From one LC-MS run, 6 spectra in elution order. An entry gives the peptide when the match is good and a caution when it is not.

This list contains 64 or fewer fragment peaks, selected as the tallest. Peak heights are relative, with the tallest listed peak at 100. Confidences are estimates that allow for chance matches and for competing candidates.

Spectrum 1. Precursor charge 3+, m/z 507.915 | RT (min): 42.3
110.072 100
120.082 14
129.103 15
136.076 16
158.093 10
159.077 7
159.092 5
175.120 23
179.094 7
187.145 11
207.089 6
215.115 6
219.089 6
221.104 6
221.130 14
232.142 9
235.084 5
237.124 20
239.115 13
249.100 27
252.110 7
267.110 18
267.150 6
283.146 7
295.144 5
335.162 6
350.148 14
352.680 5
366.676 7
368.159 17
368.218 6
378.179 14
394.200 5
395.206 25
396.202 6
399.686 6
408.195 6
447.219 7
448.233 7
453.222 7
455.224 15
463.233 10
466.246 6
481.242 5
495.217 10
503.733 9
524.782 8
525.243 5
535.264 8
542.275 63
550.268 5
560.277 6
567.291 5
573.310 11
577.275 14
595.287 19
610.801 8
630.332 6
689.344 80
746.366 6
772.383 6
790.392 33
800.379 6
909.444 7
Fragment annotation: 110.07 = immonium H, 120.08 = immonium F, 136.08 = immonium Y, 158.09 = y_1-NH3+, 175.12 = y_1+, 215.12 = y_2-NH3+, 232.14 = y_2+, 239.12 = a_2+, 249.10 = b_2-H2O+, 252.11 = internal-NH, 267.11 = b_2+, 267.15 = internal-FF-CO, 295.14 = internal-FF, 350.15 = b_3-H2O+, 366.68 = b_6++, 368.16 = b_3+, 378.18 = y_3-NH3+, 395.21 = y_3+, 408.20 = b_7-H2O++, 455.22 = y_7-H2O++, 463.23 = b_4-H2O+, 466.25 = internal-HTLN, 481.24 = b_4+, 542.28 = y_4+, 567.29 = a_5+, 577.28 = b_5-H2O+, 595.29 = b_5+, 689.34 = y_5+, 772.38 = y_6-H2O+, 790.39 = y_6+, 909.44 = y_7-H2O+
What it could be:
1) [+42.0106]-SHTLNHTFFYGR, probability 0.99
Cleavages seen: 10 of 11

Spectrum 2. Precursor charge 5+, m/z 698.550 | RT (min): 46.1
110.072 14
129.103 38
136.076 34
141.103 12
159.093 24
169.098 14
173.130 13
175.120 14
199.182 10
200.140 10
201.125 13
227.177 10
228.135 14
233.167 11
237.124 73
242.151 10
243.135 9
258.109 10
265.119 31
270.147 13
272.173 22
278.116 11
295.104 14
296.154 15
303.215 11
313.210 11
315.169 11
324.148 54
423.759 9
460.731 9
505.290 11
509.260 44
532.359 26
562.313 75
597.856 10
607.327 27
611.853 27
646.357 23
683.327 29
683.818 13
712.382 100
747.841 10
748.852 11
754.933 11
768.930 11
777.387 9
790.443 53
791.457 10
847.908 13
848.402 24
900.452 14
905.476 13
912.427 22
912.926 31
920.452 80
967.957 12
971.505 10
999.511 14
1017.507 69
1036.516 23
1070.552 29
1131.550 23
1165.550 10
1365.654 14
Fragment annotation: 110.07 = immonium H, 129.10 = y_1-H2O+, 136.08 = immonium Y, 303.22 = y_2+, 313.21 = b_2+, 315.17 = internal-SNL, 423.76 = b_7++, 505.29 = b_8++, 532.36 = y_4+, 562.31 = b_9++, 611.85 = b_10++, 646.36 = b_11-H2O++, 683.33 = y_11++, 712.38 = b_12++, 747.84 = y_12++, 768.93 = b_13++, 790.44 = y_6+, 847.91 = y_14++, 848.40 = y_14++ isotope, 900.45 = b_23+++, 905.48 = y_7+, 912.43 = y_15++, 912.93 = y_15++ isotope, 967.96 = y_16-H2O++, 1036.52 = y_8+, 1165.55 = y_9+, 1365.65 = y_11+
What it could be:
1) RRHPVTVYNVSNLQ[+0.9840]ESLEAEEMDEETKRK, probability 0.95
Cleavages seen: 17 of 28

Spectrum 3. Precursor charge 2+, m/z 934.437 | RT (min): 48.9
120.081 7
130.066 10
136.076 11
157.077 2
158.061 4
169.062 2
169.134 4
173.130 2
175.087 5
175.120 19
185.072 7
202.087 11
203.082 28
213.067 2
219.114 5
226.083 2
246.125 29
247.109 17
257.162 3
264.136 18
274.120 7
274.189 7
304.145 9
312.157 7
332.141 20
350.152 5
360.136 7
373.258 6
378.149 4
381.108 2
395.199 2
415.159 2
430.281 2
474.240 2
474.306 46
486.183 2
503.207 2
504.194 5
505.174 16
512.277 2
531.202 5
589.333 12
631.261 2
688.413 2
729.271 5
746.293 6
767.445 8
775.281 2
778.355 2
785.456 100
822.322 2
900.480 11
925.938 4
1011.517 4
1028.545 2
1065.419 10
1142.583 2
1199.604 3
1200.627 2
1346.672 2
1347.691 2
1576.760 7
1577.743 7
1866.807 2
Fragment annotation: 120.08 = immonium F, 136.08 = immonium Y, 175.12 = y_1+, 257.16 = y_2-NH3+, 274.19 = y_2+, 312.16 = internal-DPV, 350.15 = internal-YW, 373.26 = y_3+, 415.16 = internal-GNQD, 474.31 = y_4+, 504.19 = b_3-H2O+, 505.17 = b_3-NH3+, 512.28 = internal-PVDTV, 589.33 = y_5+, 767.45 = y_7-H2O+, 785.46 = y_7+, 822.32 = b_6-H2O+, 900.48 = y_8+, 1011.52 = y_9-NH3+, 1028.55 = y_9+, 1065.42 = b_8-H2O+, 1142.58 = y_10+, 1199.60 = y_11+, 1346.67 = y_12+
What it could be:
1) [+43.0058]-Q[+0.9840]YWFGNQDPVDTVVR, probability 0.98
Cleavages seen: 11 of 14

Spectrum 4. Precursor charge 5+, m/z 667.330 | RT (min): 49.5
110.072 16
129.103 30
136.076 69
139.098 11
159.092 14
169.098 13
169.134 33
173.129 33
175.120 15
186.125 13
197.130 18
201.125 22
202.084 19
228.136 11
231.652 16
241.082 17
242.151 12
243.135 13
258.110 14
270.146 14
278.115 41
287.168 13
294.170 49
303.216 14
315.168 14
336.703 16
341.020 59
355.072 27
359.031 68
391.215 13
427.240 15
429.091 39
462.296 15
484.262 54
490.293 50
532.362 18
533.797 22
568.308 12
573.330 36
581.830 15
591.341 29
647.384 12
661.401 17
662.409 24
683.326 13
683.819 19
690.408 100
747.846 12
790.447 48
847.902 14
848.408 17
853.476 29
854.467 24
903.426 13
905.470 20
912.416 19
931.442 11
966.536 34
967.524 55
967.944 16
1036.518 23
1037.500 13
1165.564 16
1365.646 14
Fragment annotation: 110.07 = immonium H, 129.10 = y_1-H2O+, 136.08 = immonium Y, 169.13 = internal-PV-CO, 173.13 = internal-VT-CO, 197.13 = internal-PV, 201.13 = internal-VT, 202.08 = internal-SN, 228.14 = internal-NL, 243.14 = internal-LQ[+0.9840], 278.12 = internal-YN, 287.17 = b_5-H2O++, 294.17 = b_2+, 303.22 = y_2+, 315.17 = internal-SNL, 336.70 = b_6-H2O++, 427.24 = b_7++, 462.30 = a_4+, 484.26 = b_8++, 490.29 = b_4+, 532.36 = y_4+, 533.80 = b_9++, 568.31 = b_10-H2O++, 573.33 = b_5-H2O+, 591.34 = b_5+, 661.40 = y_5+, 662.41 = a_6+, 683.33 = y_11++, 690.41 = b_6+, 747.85 = y_12++, 790.45 = y_6+, 847.90 = y_14++, 848.41 = b_22+++, 853.48 = b_7+, 903.43 = y_15-H2O++, 905.47 = y_7+, 912.42 = y_15++, 967.52 = b_8+, 967.94 = y_16-H2O++, 1036.52 = y_8+, 1165.56 = y_9+, 1365.65 = y_11+
What it could be:
1) RHPVTVYNVSNLQ[+0.9840]ESLEAEEMDEETKRK, probability 0.55
2) RHPVTVYNVSN[+0.9840]LQESLEAEEMDEETKRK, probability 0.40

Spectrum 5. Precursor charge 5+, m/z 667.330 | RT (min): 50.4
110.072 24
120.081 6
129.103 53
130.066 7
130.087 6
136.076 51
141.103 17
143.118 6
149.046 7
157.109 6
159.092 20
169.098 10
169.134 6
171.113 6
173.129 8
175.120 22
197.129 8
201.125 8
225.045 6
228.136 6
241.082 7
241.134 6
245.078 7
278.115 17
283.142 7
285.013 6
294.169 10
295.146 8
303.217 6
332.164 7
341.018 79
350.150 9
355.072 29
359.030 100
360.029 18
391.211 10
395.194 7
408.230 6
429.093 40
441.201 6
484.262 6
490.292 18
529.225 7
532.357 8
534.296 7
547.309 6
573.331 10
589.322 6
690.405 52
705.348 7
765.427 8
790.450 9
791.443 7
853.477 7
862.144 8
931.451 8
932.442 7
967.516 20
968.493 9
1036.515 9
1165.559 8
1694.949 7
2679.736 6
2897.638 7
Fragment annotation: 110.07 = immonium H, 129.10 = y_1-H2O+, 130.09 = y_1-NH3+, 136.08 = immonium Y, 294.17 = b_2+, 303.22 = y_2+, 484.26 = b_8++, 490.29 = b_4+, 532.36 = y_4+, 573.33 = b_5-H2O+, 690.41 = b_6+, 790.45 = y_6+, 853.48 = b_7+, 967.52 = b_8+, 1036.52 = y_8+, 1165.56 = y_9+
What it could be:
1) RHPVTVYNVSN[+0.9840]LQESLEAEEMDEETKRK, probability 0.45
2) RHPVTVYNVSNLQ[+0.9840]ESLEAEEMDEETKRK, probability 0.40

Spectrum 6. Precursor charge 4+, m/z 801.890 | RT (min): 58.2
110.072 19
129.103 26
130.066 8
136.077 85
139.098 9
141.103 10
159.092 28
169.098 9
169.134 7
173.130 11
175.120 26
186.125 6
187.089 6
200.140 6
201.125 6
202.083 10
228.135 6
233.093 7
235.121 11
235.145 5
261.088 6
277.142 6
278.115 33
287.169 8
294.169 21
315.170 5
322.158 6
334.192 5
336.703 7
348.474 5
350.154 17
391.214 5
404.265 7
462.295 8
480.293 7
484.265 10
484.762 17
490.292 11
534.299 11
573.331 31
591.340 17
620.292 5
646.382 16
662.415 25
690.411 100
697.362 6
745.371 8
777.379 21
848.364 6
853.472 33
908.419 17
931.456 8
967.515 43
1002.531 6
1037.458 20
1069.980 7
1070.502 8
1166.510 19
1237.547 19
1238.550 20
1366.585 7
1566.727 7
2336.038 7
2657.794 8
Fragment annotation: 110.07 = immonium H, 136.08 = immonium Y, 173.13 = internal-VT-CO, 175.12 = y_1+, 200.14 = internal-NL-CO, 201.13 = internal-VT, 202.08 = internal-SN, 228.14 = internal-NL, 235.12 = internal-HP, 277.14 = b_2-NH3+, 278.12 = internal-YN, 287.17 = b_5-H2O++, 294.17 = b_2+, 315.17 = internal-SNL, 334.19 = internal-HPV, 336.70 = b_6-H2O++, 404.27 = y_3+, 462.30 = a_4+, 484.27 = b_8++, 490.29 = b_4+, 573.33 = b_5-H2O+, 591.34 = b_5+, 662.42 = a_6+, 690.41 = b_6+, 777.38 = y_6+, 853.47 = b_7+, 908.42 = y_7+, 967.52 = b_8+, 1037.46 = y_8+, 1166.51 = y_9+, 1237.55 = y_10+, 1238.55 = y_10+ isotope, 1366.59 = y_11+
What it could be:
1) RHPVTVYNVSNLQESLEAEEMDEETKR picked at isotope +1, probability 0.40
2) RHPVTVYNVSN[+0.9840]LQESLEAEEMDEETKR, probability 0.25
3) RHPVTVYNVSNLQ[+0.9840]ESLEAEEMDEETKR, probability 0.25

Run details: Biological source: Homo sapiens. The protease here was trypsin. Fragmentation used: HCD.